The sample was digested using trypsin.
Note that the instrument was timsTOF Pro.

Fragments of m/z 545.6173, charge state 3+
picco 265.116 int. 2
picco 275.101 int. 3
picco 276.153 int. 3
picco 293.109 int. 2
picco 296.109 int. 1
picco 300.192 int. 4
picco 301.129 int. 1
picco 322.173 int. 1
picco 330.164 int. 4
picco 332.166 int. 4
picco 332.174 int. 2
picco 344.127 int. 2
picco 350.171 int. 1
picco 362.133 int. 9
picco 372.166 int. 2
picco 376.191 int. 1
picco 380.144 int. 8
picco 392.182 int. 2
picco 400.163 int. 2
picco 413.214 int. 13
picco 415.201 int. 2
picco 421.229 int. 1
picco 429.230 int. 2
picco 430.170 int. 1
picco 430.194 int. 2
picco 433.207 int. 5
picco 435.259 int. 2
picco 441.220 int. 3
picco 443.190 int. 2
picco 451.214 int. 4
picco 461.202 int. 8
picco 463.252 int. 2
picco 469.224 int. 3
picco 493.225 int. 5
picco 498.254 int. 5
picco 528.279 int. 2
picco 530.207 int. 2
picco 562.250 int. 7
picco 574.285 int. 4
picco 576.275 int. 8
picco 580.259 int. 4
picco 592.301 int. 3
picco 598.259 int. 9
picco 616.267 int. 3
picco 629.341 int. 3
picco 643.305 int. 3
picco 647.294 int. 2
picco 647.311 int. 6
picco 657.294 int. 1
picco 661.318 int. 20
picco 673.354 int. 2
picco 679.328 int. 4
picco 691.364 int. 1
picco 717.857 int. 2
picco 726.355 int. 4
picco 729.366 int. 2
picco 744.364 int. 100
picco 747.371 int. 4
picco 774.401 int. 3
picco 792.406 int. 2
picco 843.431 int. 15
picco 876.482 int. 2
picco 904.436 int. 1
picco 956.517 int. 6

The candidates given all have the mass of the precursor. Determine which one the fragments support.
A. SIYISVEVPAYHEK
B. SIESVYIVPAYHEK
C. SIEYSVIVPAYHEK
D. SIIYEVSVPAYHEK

C
How many b and y ions does each candidate match? 9 for A, 12 for B, 14 for C and 10 for D.

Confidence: 99%
Assignments: 744.364 [y6]; 661.318 [b6-H2O]; 843.431 [y7]; 413.214 [y3]; 598.259 [int. PAYHE]; 362.133 [int. EYS-H2O]; 380.144 [int. EYS]; 576.275 [y4]; 562.250 [b5-H2O]; 647.311 [y5]; 956.517 [y8]; 493.225 [b4]; 580.259 [b5]; 679.328 [b6]; 726.355 [y6-H2O]; 300.192 [int. SVI]; 330.164 [b3]; 774.401 [y13 2+]; 276.153 [y2]; 275.101 [int. EY-H2O]; 265.116 [int. EY-CO]; 293.109 [int. EY]; 717.857 [y12 2+]; 372.166 [int. AYH]; 463.252 [int. YSVI]; 792.406 [b7]; 301.129 [int. YH]; 430.170 [int. YHE]; 350.171 [int. YSV]